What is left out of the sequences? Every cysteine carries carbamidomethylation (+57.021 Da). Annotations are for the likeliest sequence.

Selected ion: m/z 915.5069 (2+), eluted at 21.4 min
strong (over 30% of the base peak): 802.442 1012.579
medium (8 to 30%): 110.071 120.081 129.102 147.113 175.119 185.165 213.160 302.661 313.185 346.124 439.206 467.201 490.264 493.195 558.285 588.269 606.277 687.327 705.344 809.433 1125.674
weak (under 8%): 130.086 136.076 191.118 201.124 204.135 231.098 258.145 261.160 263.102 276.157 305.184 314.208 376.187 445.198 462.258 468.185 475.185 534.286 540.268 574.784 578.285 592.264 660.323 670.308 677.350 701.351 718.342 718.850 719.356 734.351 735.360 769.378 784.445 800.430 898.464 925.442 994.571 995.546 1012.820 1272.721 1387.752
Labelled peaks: 147.113 = y1 +K, 204.135 = y2 +G, 305.184 = y3 +T, 490.264 = y5 +GQ, 802.442 = y8 +PSK, 1012.579 = y10 +PL, 1125.674 = y11 +L, 1272.721 = y12 +F, 1387.752 = y13 +D, 809.433 = y15++ +TE, 213.160 = b2 +IV, 314.208 = b3 +T, 558.285 = b5 +ED, 705.344 = b6 +F, 129.102 = y1-H2O, 130.086 = y1-NH3, 784.445 = y8-H2O, 994.571 = y10-H2O, 995.546 = y10-NH3, 540.268 = b5-H2O, 687.327 = b6-H2O, 800.430 = b7-H2O, 185.165 = a2, 677.350 = a6, 201.124 = int VT, 231.098 = int TE, 261.160 = int FL, 263.102 = int DF, 313.185 = int PSK, 346.124 = int TED, 376.187 = int DFL, 493.195 = int TEDF, 120.081 = Imm-F
ID: IVTEDFLPLPSKGQTGK
Estimated confidence: firm
PTMs: none
Precursor mass error: +3.2 ppm
Intensity explained: 68%
Bond coverage: 11 of 16
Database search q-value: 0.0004
Measured neutral mass: 1828.999 Da
Stretches of unproven order: I1-V2, P8-L9, P10-K12, G13-Q14

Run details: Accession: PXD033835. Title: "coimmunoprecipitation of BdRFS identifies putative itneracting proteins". Origin (species): Brachypodium distachyon. Conditions of this sample: material: leaf; health: healthy; extract: co-immunoprecipitation eluate, in-gel trypsin digest. Proteins were proteolysed with trypsin. Mass spectrometer: Q Exactive HF. Fragmentation method: HCD.